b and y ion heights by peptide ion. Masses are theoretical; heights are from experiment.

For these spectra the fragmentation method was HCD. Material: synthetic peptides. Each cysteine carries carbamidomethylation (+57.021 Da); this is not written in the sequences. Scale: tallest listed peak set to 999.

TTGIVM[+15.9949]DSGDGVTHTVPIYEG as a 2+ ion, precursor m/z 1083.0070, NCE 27
203.1026 = 61 <b2>
260.1241 = 207 <b3>
368.1452 = 286 <y3>
373.2082 = 268 <b4>
472.2766 = 110 <b5>
578.2820 = 999 <y5>
619.3120 = 50 <b6>
677.3505 = 42 <y6>
734.3389 = 35 <b7>
794.3696 = 132 <b16^2>
842.8960 = 72 <b17^2>
899.4380 = 33 <b18^2>
915.4570 = 51 <y8>
980.9697 = 60 <b19^2>
993.4194 = 35 <b10>
1016.5048 = 78 <y9>
1045.4910 = 78 <b20^2>
1172.5946 = 85 <y11>
1344.6431 = 99 <y13>
1387.6158 = 38 <b14>
1431.6750 = 109 <y14>
1488.6635 = 107 <b15>
1546.7020 = 78 <y15>
1587.7319 = 425 <b16>
1693.7374 = 139 <y16>
1792.8058 = 86 <y17>

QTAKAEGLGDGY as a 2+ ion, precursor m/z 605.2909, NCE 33
182.0812 = 999 <y1>
230.1135 = 119 <b2>
239.1026 = 848 <y2>
301.1506 = 61 <b3>
354.1296 = 139 <y3>
400.2191 = 30 <b8^2>
411.1510 = 136 <y4>
428.7298 = 10 <b9^2>
429.2456 = 35 <b4>
500.2827 = 58 <b5>
514.7540 = 41 <b11^2>
524.2351 = 47 <y5>
581.2566 = 67 <y6>
629.3253 = 54 <b6>
686.3468 = 42 <b7>
799.4308 = 74 <b8>
856.4523 = 38 <b9>
909.4312 = 61 <y9>
971.4792 = 46 <b10>
980.4683 = 151 <y10>
1028.5007 = 40 <b11>
1081.5160 = 60 <y11>

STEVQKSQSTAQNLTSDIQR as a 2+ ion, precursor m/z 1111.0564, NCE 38
175.1190 = 396 <y1>
189.0870 = 271 <b2>
303.1775 = 159 <y2>
318.1296 = 929 <b3>
416.2616 = 999 <y3>
417.1980 = 521 <b4>
531.2885 = 111 <y4>
545.2566 = 138 <b5>
618.3206 = 275 <y5>
673.3515 = 35 <b6>
719.3682 = 423 <y6>
760.3835 = 213 <b7>
832.4523 = 247 <y7>
838.9318 = 179 <y15^2>
888.4421 = 35 <b8>
946.4952 = 449 <y8>
1074.5538 = 304 <y9>
1145.5909 = 429 <y10>
1246.6385 = 410 <y11>
1333.6707 = 621 <y12>
1461.7292 = 262 <y13>
1548.7612 = 606 <y14>
1676.8562 = 140 <y15>

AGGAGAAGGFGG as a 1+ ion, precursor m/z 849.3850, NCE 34
129.0659 = 67 <b2>
133.0608 = 31 <y2>
186.0873 = 287 <b3>
257.1244 = 377 <b4>
280.1292 = 271 <y3>
314.1459 = 741 <b5>
337.1506 = 90 <y4>
385.1830 = 999 <b6>
394.1721 = 129 <y5>
456.2201 = 226 <b7>
465.2092 = 262 <y6>
513.2416 = 90 <b8>
536.2463 = 59 <y7>
570.2631 = 123 <b9>
593.2678 = 60 <y8>
664.3049 = 19 <y9>
717.3315 = 61 <b10>
721.3264 = 29 <y10>
774.3529 = 15 <b11>
778.3478 = 9 <y11>

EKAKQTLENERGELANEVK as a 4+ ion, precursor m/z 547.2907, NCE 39
147.1128 = 999 <y1>
246.1812 = 522 <y2>
258.1448 = 85 <b2>
329.1819 = 95 <b3>
375.2238 = 66 <y3>
457.2769 = 30 <b4>
489.2667 = 131 <y4>
508.2802 = 46 <y9^2>
560.3038 = 135 <y5>
572.8015 = 60 <y10^2>
585.3355 = 46 <b5>
619.9937 = 32 <y16^3>
629.8229 = 265 <y11^2>
673.3879 = 66 <y6>
686.3710 = 79 <y18^3>
686.3832 = 79 <b6>
694.3442 = 318 <y12^2>
750.8863 = 96 <y13^2>
757.3839 = 64 <b13^2>
801.4101 = 84 <y14^2>
802.4305 = 38 <y7>
813.9259 = 45 <b14^2>
849.4445 = 54 <b15^2>
859.4520 = 44 <y8>
865.4394 = 46 <y15^2>
906.4659 = 34 <b16^2>

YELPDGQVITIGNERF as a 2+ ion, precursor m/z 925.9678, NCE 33
166.0863 = 6 <y1>
293.1132 = 999 <b2>
322.1874 = 90 <y2>
406.1973 = 72 <b3>
451.2299 = 40 <y3>
503.2500 = 5 <b4>
565.2729 = 51 <y4>
622.2944 = 443 <y5>
723.3728 = 184 <y13^2>
735.3784 = 172 <y6>
779.9149 = 71 <y14^2>
803.3570 = 20 <b7>
836.4261 = 531 <y7>
902.4254 = 21 <b8>
949.5101 = 490 <y8>
1015.5095 = 5 <b9>
1048.5786 = 239 <y9>
1176.6372 = 52 <y10>
1233.6586 = 201 <y11>
1348.6855 = 100 <y12>
1445.7383 = 440 <y13>
1558.8224 = 31 <y14>
1687.8650 = 3 <y15>

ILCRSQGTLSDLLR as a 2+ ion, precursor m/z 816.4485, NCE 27
175.1190 = 463 <y1>
227.1754 = 63 <b2>
401.2871 = 999 <y3>
543.3072 = 148 <b4>
616.3086 = 175 <b11^2>
623.3491 = 56 <y11^2>
874.4993 = 128 <y8>
1029.5510 = 98 <b9>
1089.5898 = 231 <y10>
1231.6100 = 897 <b11>
1344.6940 = 109 <b12>
1457.7781 = 285 <b13>

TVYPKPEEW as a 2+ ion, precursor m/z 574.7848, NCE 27
201.1234 = 626 <b2>
205.0972 = 156 <y1>
334.1397 = 20 <y2>
364.1867 = 99 <b3>
393.1951 = 86 <y6^2>
472.7398 = 5 <b8^2>
474.7267 = 427 <y7^2>
560.2351 = 250 <y4>
688.3301 = 122 <y5>
785.3828 = 819 <y6>
815.4298 = 14 <b7>
944.4724 = 98 <b8>
948.4462 = 999 <y7>
1047.5145 = 9 <y8>

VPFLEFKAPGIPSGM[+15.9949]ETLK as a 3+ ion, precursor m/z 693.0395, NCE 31
147.1128 = 143 <y1>
197.1284 = 228 <b2>
260.1969 = 53 <y2>
344.1969 = 116 <b3>
361.2445 = 17 <y3>
439.7180 = 823 <y8^2>
457.2809 = 28 <b4>
543.8027 = 44 <b10^2>
573.2972 = 60 <y11^2>
600.3448 = 89 <b11^2>
608.8157 = 18 <y12^2>
637.3225 = 19 <y5>
694.3440 = 149 <y6>
733.3920 = 77 <b6>
746.3974 = 76 <y14^2>
781.3760 = 280 <y7>
867.4608 = 63 <y16^2>
878.4288 = 999 <y8>
932.5240 = 100 <b8>
940.9949 = 47 <y17^2>
989.5214 = 27 <y18^2>
1048.5343 = 64 <y10>
1086.5983 = 52 <b10>
1145.5870 = 192 <y11>
1199.6823 = 94 <b11>
1216.6241 = 53 <y12>

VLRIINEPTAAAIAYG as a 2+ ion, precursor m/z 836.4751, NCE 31
213.1598 = 11 <b2>
239.1026 = 349 <y2>
310.1397 = 93 <y3>
369.2609 = 59 <b3>
423.2238 = 20 <y4>
468.2873 = 37 <b8^2>
482.3449 = 26 <b4>
494.2609 = 11 <y5>
518.8111 = 170 <b9^2>
554.3297 = 523 <b10^2>
589.8482 = 999 <b11^2>
595.4290 = 93 <b5>
625.3668 = 665 <b12^2>
636.3351 = 10 <y7>
681.9088 = 67 <b13^2>
709.4719 = 74 <b6>
717.4274 = 31 <b14^2>
834.4356 = 15 <y9>
838.5145 = 284 <b7>
935.5673 = 13 <b8>
1036.6150 = 60 <b9>
1107.6521 = 83 <b10>
1178.6892 = 151 <b11>
1249.7263 = 618 <b12>
1362.8103 = 151 <b13>
1433.8475 = 201 <b14>

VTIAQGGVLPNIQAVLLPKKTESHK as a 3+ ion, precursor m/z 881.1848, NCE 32
147.1128 = 138 <y1>
201.1234 = 369 <b2>
314.2074 = 119 <b3>
371.2037 = 77 <y3>
385.2445 = 150 <b4>
601.2940 = 88 <y5>
729.3890 = 82 <y6>
902.0280 = 999 <y16^2>
954.5367 = 492 <y8>
958.5700 = 456 <y17^2>
1065.1257 = 442 <y20^2>
1067.6207 = 139 <y9>
1129.1550 = 102 <y21^2>
1180.7048 = 158 <y10>
1279.7732 = 96 <y11>
1461.8424 = 75 <b15>
1478.8689 = 100 <y13>
1803.0487 = 103 <y16>

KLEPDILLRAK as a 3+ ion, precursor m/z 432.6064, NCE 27
147.1128 = 39 <y1>
187.6292 = 1 <y3^2>
218.1499 = 25 <y2>
234.6445 = 2 <b4^2>
242.1863 = 30 <b2>
244.1712 = 51 <y4^2>
292.1579 = 17 <b5^2>
300.7132 = 254 <y5^2>
348.7000 = 4 <b6^2>
357.2552 = 277 <y6^2>
371.2289 = 147 <b3>
374.2510 = 152 <y3>
405.2420 = 4 <b7^2>
414.7687 = 17 <y7^2>
463.2951 = 610 <y8^2>
468.2816 = 20 <b4>
487.3351 = 999 <y4>
527.8164 = 123 <y9^2>
539.8346 = 33 <b9^2>
575.3531 = 36 <b10^2>
583.3086 = 589 <b5>
584.3585 = 233 <y10^2>
600.4191 = 615 <y5>
696.3926 = 324 <b6>
713.5032 = 67 <y6>
809.4767 = 31 <b7>
828.5302 = 29 <y7>
925.5829 = 80 <y8>
1054.6255 = 2 <y9>

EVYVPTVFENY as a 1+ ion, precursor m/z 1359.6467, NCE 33
182.0812 = 45 <y1>
229.1183 = 773 <b2>
296.1241 = 229 <y2>
392.1816 = 999 <b3>
425.1667 = 48 <y3>
491.2500 = 215 <b4>
572.2351 = 112 <y4>
588.3028 = 12 <b5>
772.3512 = 12 <y6>
869.4039 = 256 <y7>
935.4873 = 6 <b8>
968.4724 = 24 <y8>

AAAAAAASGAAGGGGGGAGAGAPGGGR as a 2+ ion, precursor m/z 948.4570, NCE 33
143.0815 = 89 <b2>
175.1190 = 49 <y1>
214.1186 = 374 <b3>
232.1404 = 29 <y2>
285.1557 = 499 <b4>
289.1619 = 28 <y3>
346.1833 = 36 <y4>
356.1928 = 670 <b5>
427.2299 = 602 <b6>
443.2361 = 999 <y5>
498.2671 = 182 <b7>
514.2732 = 140 <y6>
571.2947 = 314 <y7>
585.2991 = 51 <b8>
592.2818 = 16 <y17^2>
642.3206 = 232 <b9>
642.3318 = 232 <y8>
699.3533 = 160 <y9>
713.3577 = 157 <b10>
770.3904 = 61 <y10>
784.3948 = 48 <b11>
827.4119 = 74 <y11>
841.4163 = 17 <b12>
884.4333 = 88 <y12>
941.4548 = 113 <y13>
998.4763 = 180 <y14>
1012.4807 = 14 <b15>
1055.4977 = 231 <y15>
1112.5192 = 681 <y16>
1183.5563 = 478 <y17>
1254.5822 = 170 <b19>
1254.5934 = 170 <y18>
1311.6149 = 453 <y19>
1382.6407 = 15 <b21>
1398.6469 = 512 <y20>
1469.6840 = 301 <y21>
1540.7211 = 171 <y22>
1611.7582 = 53 <y23>